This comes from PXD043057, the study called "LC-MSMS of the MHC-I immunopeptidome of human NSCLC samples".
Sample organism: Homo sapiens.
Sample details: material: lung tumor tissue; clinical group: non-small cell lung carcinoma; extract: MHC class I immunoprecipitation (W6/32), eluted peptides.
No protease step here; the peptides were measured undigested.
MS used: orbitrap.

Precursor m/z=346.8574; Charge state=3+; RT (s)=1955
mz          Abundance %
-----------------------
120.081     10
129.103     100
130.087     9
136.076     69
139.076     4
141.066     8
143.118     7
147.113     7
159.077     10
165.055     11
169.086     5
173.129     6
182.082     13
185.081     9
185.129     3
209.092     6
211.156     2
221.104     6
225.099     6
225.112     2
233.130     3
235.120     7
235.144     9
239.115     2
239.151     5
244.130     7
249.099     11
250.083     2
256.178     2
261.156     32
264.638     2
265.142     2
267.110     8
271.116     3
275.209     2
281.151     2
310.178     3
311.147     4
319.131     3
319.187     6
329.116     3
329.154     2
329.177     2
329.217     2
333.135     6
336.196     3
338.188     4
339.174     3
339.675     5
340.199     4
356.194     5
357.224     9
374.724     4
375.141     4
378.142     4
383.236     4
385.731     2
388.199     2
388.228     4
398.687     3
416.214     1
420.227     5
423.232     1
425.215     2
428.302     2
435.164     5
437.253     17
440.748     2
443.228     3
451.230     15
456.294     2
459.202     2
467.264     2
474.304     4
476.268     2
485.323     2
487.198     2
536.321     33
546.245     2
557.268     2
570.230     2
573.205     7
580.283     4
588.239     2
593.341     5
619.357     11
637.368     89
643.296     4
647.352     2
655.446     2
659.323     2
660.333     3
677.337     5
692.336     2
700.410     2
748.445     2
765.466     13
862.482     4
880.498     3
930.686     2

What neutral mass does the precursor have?
Result 1037.550 Da; calc: (m/z − 1.00728) × 3.

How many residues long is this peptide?
A total of 9 residues.

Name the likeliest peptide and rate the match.
SADKTVRVY [very strong]

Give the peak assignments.
ion	m/z
y5	637.368
imm(Y)	136.076
y4	536.321
y3	437.253
y6	765.466
y1	182.082
y5-H2O	619.357
b2	159.077
TVR internal	357.224
b2-H2O	141.066
DK internal	244.130
y5++	319.187
y3-NH3	420.227
y7-H2O	862.482
y6++	383.236
y6-NH3++	374.724
y7	880.498
TVRV internal	456.294
y2	281.151
y8++	476.268
y8-H2O++	467.264
y6-NH3	748.445
KTV internal	329.217
VR internal	256.178
y7++	440.748
KTVR internal	485.323
ADKT internal	416.214

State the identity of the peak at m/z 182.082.
The annotation at m/z 182.082 is y1, which stands for the last residue (Y), charge 1+.

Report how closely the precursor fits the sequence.
The m/z should be 346.8575 in theory, so the error is -0.2 ppm.

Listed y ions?
y1, y2, y3, y4, y5, y6, y7 and y8.

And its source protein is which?
Zinc finger protein 106 (ZNF106, Q9H2Y7), residues 1548 to 1556.